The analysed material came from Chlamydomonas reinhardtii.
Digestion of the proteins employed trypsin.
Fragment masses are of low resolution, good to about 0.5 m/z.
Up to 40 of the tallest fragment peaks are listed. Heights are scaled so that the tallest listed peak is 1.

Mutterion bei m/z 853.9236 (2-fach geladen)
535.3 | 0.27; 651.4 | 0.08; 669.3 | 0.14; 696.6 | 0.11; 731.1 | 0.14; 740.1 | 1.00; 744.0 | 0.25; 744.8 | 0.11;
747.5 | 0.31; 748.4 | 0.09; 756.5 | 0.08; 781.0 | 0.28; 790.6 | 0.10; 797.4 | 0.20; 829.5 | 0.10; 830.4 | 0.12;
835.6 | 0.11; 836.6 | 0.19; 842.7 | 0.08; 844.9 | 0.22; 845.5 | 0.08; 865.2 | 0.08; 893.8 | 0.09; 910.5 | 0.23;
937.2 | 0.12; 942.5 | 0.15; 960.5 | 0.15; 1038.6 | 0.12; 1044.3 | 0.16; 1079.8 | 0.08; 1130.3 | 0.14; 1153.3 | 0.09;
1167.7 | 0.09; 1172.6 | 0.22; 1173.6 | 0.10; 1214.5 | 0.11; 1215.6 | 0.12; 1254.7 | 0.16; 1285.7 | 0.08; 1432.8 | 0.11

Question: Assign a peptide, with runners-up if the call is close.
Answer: LDSHSEKYPDLFQK (secure)

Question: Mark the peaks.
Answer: y12^2 (740.1); y6 (747.5); b13^2 (781.0); y4 (535.3); y7 (910.5); b10 (1172.6); precursor-H2O^2 (844.9); b7 (797.4); y10 (1254.7); b8-H2O (942.5); b8 (960.5); b6 (669.3); y8 (1038.6); y11^2 (696.6); b12 (1432.8); b10+i (1173.6); y9 (1167.7); y6+i (748.4); b11 (1285.7); b6-H2O (651.4)

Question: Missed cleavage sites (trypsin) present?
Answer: Uncut after K7; total 1.

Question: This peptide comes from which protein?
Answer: adenylate kinase (CHLRE_07g325723v5, A8JH21), residues 386 to 399.

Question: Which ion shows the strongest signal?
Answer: Identity of m/z 740.1: y12^2 - the last 12 residues (SHSEKYPDLFQK), charge 2+.

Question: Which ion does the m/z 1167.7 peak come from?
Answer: m/z 1167.7 is labelled y9, which refers to the last 9 residues (EKYPDLFQK), charge 1+.